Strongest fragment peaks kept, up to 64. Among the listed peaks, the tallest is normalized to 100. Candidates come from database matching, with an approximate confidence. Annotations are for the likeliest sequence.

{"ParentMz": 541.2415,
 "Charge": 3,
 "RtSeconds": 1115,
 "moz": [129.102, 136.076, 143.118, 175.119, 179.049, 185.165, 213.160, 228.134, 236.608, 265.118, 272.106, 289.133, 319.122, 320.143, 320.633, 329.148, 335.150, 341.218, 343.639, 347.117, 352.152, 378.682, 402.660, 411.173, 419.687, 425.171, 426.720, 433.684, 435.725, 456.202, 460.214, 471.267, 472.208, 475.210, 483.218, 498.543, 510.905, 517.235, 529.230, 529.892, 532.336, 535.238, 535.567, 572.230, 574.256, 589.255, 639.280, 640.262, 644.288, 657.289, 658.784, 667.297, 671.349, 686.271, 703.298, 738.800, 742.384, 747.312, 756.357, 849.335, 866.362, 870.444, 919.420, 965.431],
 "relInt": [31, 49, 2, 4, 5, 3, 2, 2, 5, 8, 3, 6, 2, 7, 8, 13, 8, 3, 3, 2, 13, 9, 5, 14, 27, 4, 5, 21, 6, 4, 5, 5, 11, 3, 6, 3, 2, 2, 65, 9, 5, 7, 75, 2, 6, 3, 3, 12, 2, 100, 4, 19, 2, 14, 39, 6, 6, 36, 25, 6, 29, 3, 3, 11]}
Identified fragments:
175.119 y1 +R
335.150 y2 +C[Carbamidomethyl]
472.208 y3 +H
236.608 y3^2+
529.230 y4 +G
265.118 y4^2+
657.289 y5 +Q
329.148 y5^2+
756.357 y6 +V
378.682 y6^2+
919.420 y7 +Y
460.214 y7^2+
517.235 y8^2+ +N
574.256 y9^2+ +N
667.297 y10^2+ +W
747.312 y11^2+ +C[Carbamidomethyl]
498.543 y11^3+
289.133 b2 +KC[Carbamidomethyl]
475.210 b3 +W
589.255 b4 +N
703.298 b5 +N
352.152 b5^2+
866.362 b6 +Y
433.684 b6^2+
965.431 b7 +V
483.218 b7^2+
644.288 b10^2+ +QGH
640.262 y5-NH3
320.633 y5-NH3^2+
658.784 y10-NH3^2+
738.800 y11-NH3^2+
272.106 b2-NH3
572.230 b4-NH3
686.271 b5-NH3
343.639 b5-NH3^2+
849.335 b6-NH3
425.171 b6-NH3^2+
535.238 parent-H2O^3+
535.567 parent-NH3^3+
228.134 VQ internal
319.122 C[Carbamidomethyl]W-CO internal
347.117 C[Carbamidomethyl]W internal
136.076 imm Y
Interpretation: KC[Carbamidomethyl]WNNYVQGHC[Carbamidomethyl]R (0.99)
Molecular formula: C68H100N24O19S2
Theoretical neutral mass: 1620.7038 Da
Precursor error: -0.7 ppm
Observed mass: 1620.703 Da
Order not shown by the fragments: none

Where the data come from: Conditions of this sample: run type: standard. Fragmentation = HCD. Material: synthetic peptides.